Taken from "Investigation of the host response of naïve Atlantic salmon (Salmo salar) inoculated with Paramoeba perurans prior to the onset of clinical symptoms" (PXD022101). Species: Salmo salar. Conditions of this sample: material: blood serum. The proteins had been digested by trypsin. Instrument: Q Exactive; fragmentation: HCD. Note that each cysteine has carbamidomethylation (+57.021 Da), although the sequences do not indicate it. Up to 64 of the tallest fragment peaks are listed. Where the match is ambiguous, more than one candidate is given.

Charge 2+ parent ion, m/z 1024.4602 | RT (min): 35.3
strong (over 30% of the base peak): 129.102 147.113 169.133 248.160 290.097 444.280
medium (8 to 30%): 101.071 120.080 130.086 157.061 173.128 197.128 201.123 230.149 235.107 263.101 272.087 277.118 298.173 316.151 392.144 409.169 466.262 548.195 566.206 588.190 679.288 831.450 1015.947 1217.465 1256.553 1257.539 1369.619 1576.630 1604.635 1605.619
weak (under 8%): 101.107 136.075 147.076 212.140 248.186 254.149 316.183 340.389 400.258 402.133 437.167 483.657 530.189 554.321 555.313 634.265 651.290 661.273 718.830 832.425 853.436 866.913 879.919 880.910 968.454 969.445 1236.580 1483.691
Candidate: SSDFELLCQDGTTQPVTK and a sodium ion in place of a proton (+21.982 Da), position not fixed by the fragments
Reliability: strong
Also possible: none found
Assigned peaks:
m/z 101.071: imm(Q)
m/z 101.107: imm(K)
m/z 120.080: imm(F)
m/z 129.102: y1-H2O
m/z 130.086: y1-NH3
m/z 147.076: a2
m/z 147.113: y1
m/z 157.061: b2-H2O
m/z 169.133: int. PV-CO
m/z 173.128: int. VT-CO
m/z 197.128: int. PV
m/z 201.123: int. VT
m/z 230.149: y2-H2O
m/z 235.107: int. DF-CO
m/z 248.160: y2
m/z 263.101: int. DF
m/z 272.087: b3-H2O
m/z 277.118: int. FE
m/z 290.097: b3
m/z 298.173: int. PVT
m/z 392.144: int. DFE
m/z 409.169: a4
m/z 437.167: b4
m/z 444.280: y4
m/z 548.195: b5-H2O
m/z 554.321: y5-H2O
m/z 555.313: y5-NH3
m/z 566.206: b5
m/z 661.273: b6-H2O
m/z 679.288: b6
m/z 831.450: y8
m/z 879.919: y15²⁺
m/z 968.454: y9
m/z 1015.947: parent-NH3²⁺
m/z 1217.465: b10
m/z 1256.553: y11
m/z 1369.619: y12
m/z 1604.635: b14